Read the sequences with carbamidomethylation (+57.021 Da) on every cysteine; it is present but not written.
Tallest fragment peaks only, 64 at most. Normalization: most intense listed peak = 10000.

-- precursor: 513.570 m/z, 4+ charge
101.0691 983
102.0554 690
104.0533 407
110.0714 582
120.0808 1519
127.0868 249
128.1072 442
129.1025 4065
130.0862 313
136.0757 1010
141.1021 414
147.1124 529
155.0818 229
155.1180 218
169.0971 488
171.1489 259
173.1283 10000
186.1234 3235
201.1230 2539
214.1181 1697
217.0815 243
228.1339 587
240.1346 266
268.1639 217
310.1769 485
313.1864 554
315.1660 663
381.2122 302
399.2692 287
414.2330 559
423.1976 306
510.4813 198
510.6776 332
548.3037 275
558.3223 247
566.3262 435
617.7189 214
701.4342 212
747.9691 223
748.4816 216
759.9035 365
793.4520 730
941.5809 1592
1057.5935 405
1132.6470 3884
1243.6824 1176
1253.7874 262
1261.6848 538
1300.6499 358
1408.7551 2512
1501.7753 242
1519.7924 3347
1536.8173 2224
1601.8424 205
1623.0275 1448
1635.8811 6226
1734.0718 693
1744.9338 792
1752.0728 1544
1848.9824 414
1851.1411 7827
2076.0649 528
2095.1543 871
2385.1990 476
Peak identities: a2 173.1283, y17 1851.1411, b2 201.1230, y9 941.5809, y16 1752.0728, y15 1623.0275, y16-H2O 1734.0718, immonium E 102.0554, int(IQA) 313.1864, y12 1253.7874, y14++ 747.9691, int(LPG) 268.1639, y17+++ 617.7189
Peptide call: SIVEKIQAKLPGIAKKKAE
Posterior probability: 90%
Modifications: none
Calculated mass: 2050.2514 Da
Explained intensity: 37%
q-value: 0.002
Source protein: Reticulon-3 (Rtn3, Q9ES97)
Protein positions: 946-964
Taxon: Mus musculus

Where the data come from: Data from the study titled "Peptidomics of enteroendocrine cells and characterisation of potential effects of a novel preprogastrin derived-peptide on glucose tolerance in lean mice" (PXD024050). Material from Mus musculus was analysed. Enzyme field: none; sample not digested. Measurements were performed with Q Exactive as the instrument.